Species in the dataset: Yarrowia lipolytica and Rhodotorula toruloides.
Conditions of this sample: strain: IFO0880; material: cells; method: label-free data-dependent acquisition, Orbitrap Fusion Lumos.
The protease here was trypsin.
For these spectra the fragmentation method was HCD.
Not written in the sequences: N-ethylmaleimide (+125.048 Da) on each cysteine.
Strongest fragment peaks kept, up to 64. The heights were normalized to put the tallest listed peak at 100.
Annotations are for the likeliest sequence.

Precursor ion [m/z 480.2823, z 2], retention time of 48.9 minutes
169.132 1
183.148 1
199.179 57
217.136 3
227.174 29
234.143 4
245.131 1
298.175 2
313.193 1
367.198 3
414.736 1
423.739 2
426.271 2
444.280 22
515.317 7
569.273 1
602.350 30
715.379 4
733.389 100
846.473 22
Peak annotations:
234.143 y2
444.280 y4
515.317 y5
602.350 y6
733.389 y7
367.198 y7(2+)
846.473 y8
423.739 y8(2+)
227.174 b2
426.271 y4-18
715.379 y7-18
414.736 y8-18(2+)
199.179 a2
217.136 internal LM-28
245.131 internal LM
298.175 internal PLS
Ranking:
* ILMSAPLSK 99%
Modifications: none
Mass error: -2.2 ppm
Intensity explained: 98%
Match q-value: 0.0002
Precursor neutral mass: 958.550 Da
Order not fixed by the main ion series: P6-L7, S8-K9